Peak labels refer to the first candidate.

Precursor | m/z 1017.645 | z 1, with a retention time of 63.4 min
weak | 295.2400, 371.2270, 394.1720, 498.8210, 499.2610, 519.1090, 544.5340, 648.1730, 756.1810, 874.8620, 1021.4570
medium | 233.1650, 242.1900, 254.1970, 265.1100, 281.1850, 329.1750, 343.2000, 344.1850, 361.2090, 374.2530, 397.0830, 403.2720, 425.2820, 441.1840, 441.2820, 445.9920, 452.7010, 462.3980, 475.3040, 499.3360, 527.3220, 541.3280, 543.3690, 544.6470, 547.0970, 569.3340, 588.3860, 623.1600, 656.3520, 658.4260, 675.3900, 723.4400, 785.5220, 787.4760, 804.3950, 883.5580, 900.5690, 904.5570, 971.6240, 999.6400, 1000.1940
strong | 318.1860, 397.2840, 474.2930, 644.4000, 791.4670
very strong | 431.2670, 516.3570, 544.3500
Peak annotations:
ion	m/z
internal-LFG	318.1860
y3-H2O	343.2000
y3	361.2090
a4	403.2720
b4	431.2670
y4	474.2930
y4+i	475.3040
a5	516.3570
b5	544.3500
y6	644.4000
b7	785.5220
y7	791.4670
b8	900.5690
y8	904.5570
Putative peptide: ILFGLIKDV
Estimated confidence: secure, 99%
Mods: none
Formula: C50H84N10O12
Calculated monoisotopic mass: 1016.6270 Da
Share of listed intensity explained: 54%
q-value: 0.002
From protein: Pre-mRNA-splicing factor ATP-dependent RNA helicase DHX16 (DHX16, O60231)
Organism: Homo sapiens

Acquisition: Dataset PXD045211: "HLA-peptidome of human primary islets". The sample was sourced from Homo sapiens. Data were acquired on peptides that had not been treated with a protease. The data come from timsTOF SCP.